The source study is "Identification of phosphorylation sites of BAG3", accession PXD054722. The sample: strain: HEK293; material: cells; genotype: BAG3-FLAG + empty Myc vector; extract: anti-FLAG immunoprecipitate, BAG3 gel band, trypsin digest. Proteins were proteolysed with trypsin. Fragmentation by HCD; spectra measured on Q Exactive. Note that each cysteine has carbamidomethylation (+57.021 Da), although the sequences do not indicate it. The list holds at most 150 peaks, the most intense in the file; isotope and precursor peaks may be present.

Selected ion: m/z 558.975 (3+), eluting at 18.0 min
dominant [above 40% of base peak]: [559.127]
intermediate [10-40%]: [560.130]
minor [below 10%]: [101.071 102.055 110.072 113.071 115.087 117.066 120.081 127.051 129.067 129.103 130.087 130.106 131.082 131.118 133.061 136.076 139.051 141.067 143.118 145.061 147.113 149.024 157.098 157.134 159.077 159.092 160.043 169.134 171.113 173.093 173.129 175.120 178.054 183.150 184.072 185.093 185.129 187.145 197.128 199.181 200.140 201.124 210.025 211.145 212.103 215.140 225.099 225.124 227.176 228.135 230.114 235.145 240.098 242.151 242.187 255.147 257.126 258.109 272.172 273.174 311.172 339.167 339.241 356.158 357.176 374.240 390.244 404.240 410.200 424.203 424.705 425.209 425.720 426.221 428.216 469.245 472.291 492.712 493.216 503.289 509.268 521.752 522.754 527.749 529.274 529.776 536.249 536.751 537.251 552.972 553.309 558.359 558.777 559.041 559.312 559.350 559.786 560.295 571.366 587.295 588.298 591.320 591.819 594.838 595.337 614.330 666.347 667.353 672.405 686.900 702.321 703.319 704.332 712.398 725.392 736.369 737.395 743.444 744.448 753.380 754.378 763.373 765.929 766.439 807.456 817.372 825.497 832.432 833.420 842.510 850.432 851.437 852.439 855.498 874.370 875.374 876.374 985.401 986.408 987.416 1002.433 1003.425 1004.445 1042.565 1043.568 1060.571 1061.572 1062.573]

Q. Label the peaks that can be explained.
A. 102.055 [immonium E] | 117.066 [a2] | 127.051 [b2-H2O] | 129.103 [y1-H2O] | 130.087 [y1-NH3] | 130.106 [y1-H2O iso1] | 136.076 [immonium Y] | 145.061 [b2] | 147.113 [y1] | 184.072 [b3-H2O] | 212.103 [internal-GTA-H2O] | 230.114 [internal-GTA] | 242.187 [y2-H2O] | 339.167 [internal-ENL-H2O] | 339.241 [internal-IKP] | 356.158 [b5-H2O] | 357.176 [internal-ENL] | 374.240 [y3] | 404.240 [b9-H2O++] | 425.720 [y7++] | 426.221 [y7++ iso1] | 469.245 [b6-H2O] | 552.972 [p-H2O+++] | 553.309 [p-H2O+++ iso1] | 594.838 [y10++] | 595.337 [y10++ iso1] | 666.347 [y5] | 667.353 [y5 iso1] | 686.900 [y12++] | 712.398 [b8] | 753.380 [y6] | 754.378 [y6 iso1] | 765.929 [y14++] | 850.432 [y7] | 851.437 [y7 iso1] | 852.439 [y7 iso2] | 1042.565 [y9-H2O] | 1043.568 [y9-H2O iso1] | 1060.571 [y9] | 1061.572 [y9 iso1] | 1062.573 [y9 iso2]

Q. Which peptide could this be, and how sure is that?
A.
1. GSGTAIKPLPSYENLK - 0.99

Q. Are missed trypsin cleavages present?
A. No missed sites.